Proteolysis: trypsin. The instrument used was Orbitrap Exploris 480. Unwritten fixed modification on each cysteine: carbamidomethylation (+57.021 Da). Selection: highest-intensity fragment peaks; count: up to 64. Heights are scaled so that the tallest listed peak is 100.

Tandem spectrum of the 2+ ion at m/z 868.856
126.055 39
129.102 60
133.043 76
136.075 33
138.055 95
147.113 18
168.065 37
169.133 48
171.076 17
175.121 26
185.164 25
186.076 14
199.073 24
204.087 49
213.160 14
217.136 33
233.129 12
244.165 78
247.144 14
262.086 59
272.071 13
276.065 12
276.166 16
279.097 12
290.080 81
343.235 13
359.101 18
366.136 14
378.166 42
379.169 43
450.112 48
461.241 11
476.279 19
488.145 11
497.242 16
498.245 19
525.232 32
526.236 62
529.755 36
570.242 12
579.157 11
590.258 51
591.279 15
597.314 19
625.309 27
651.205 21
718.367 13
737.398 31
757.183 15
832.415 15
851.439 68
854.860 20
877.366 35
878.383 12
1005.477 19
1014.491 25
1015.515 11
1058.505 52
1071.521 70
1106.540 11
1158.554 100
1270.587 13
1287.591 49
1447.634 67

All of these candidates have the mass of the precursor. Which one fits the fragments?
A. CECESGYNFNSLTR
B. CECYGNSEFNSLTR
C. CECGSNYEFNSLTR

Answer: A
Matched b and y ions: 13 for A, 8 for B and 8 for C.

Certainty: 99%
Marked peaks: a1 at 133.043, imm(Y) at 136.075, y1 at 175.121, a2 at 262.086, b2-H2O at 272.071, y2 at 276.166, b2 at 290.080, b3 at 450.112, y4 at 476.279, b4 at 579.157, y6 at 737.398, y7 at 851.439, y8 at 1014.491, y9 at 1071.521, y10 at 1158.554, y11-NH3 at 1270.587, y11 at 1287.591, y12 at 1447.634